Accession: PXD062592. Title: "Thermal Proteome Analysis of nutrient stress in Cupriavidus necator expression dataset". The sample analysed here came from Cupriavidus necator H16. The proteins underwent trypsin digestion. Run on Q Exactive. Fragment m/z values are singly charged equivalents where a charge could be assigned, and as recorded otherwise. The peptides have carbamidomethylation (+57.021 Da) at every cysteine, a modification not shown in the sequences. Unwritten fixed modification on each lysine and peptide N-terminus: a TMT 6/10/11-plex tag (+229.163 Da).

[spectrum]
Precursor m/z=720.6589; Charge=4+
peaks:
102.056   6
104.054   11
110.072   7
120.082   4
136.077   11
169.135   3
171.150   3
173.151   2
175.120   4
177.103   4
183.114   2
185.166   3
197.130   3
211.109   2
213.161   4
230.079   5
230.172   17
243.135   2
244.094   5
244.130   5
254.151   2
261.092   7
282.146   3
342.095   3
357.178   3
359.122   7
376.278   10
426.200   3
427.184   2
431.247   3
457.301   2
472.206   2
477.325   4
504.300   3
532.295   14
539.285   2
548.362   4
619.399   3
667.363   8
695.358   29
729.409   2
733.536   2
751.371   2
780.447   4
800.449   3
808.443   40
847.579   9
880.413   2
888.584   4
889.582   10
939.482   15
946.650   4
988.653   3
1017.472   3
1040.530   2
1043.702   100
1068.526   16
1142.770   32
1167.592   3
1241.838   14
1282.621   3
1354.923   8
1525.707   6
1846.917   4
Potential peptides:
- SNTYLMEVDNELVVPVNKK 0.99
Modifications: only the fixed ones
Calculated monoisotopic mass: 2878.6083 Da
Explained intensity: 81%
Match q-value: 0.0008
Protein: Cytochrome c oxidase subunit 2 (ctaC, Q0KES8)
Residues: 174-192
Measured neutral mass: 2878.606 Da
Stretches of unproven order: S1-N2, N10-E11
What each peak is:
* 376.278 = y1+
* 733.536 = y2+
* 847.579 = y3+
* 946.650 = y4+
* 1043.702 = y5+
* 1142.770 = y6+
* 1241.838 = y7+
* 1354.923 = y8+
* 431.247 = b2+
* 532.295 = b3+
* 695.358 = b4+
* 808.443 = b5+
* 939.482 = b6+
* 1068.526 = b7+
* 1167.592 = b8+
* 1282.621 = b9+
* 1525.707 = b11+
* 504.300 = a3+
* 667.363 = a4+
* 780.447 = a5+
* 1040.530 = a7+
* 169.135 = internal VP-CO
* 185.166 = internal LV-CO
* 197.130 = internal VP
* 213.161 = internal LV
* 230.079 = internal DN
* 243.135 = internal EL
* 244.094 = internal NE
* 261.092 = internal ME
* 357.178 = internal NEL
* 359.122 = internal DNE
* 472.206 = internal DNEL
* 102.056 = imm. E
* 104.054 = imm. M
* 136.077 = imm. Y
* 230.172 = tag ion